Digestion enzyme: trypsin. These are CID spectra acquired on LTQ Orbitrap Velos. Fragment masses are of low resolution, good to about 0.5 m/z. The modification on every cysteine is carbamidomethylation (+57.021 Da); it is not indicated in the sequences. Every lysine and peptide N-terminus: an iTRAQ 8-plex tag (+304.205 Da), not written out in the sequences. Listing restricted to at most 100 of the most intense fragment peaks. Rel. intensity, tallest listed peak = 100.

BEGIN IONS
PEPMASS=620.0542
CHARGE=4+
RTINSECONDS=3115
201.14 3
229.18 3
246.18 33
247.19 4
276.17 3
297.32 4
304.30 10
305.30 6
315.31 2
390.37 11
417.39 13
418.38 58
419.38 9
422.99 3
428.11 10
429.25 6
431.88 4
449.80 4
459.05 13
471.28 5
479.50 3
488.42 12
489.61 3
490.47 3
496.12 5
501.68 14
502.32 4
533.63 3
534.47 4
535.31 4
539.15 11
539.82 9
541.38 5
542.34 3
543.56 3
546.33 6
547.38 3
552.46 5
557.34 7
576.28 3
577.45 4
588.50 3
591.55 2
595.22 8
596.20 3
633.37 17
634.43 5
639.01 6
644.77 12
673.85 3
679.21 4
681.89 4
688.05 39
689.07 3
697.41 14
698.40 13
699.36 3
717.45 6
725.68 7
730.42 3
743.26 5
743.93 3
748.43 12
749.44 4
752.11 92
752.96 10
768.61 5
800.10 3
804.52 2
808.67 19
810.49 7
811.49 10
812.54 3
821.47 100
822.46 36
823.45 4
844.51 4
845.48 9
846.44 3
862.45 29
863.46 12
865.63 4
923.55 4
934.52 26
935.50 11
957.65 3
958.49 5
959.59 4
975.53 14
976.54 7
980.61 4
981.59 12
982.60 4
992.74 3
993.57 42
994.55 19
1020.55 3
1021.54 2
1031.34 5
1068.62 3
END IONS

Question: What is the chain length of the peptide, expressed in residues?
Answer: Residue count: 19.

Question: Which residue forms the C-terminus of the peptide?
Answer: Arginine, symbol R.

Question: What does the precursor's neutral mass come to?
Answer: It comes to 2476.188 Da, via (m/z − 1.00728) × 4.

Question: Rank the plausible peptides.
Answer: ANNLHSGDNFQLNDSEIER (0.99)

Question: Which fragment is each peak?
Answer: 304.30 [y2], 417.39 [y3], 546.33 [y4], 633.37 [y5], 748.43 [y6], 862.45 [y7], 975.53 [y8], 488.42 [y8++], 717.45 [b4], 428.11 [b5++], 688.05 [b10++], 752.11 [b11++], 808.67 [b12++], 730.42 [y6-H2O], 845.48 [y7-NH3], 980.61 [b7-H2O], 981.59 [b7-NH3], 634.43 [y5 M+1], 749.44 [y6 M+1], 846.44 [y7-NH3 M+1], 863.46 [y7 M+1], 976.54 [y8 M+1], 982.60 [b7-NH3 M+1]

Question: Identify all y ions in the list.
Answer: y2, y3, y4, y5, y6, y7 and y8.

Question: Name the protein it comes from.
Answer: Oxysterol-binding protein (Osbpl8, A0A0G2JXN8, Rattus norvegicus), residues 321 to 339.

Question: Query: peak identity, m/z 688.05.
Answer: At m/z 688.05 the ion is b10++, which denotes the first 10 residues (ANNLHSGDNF), charge 2+.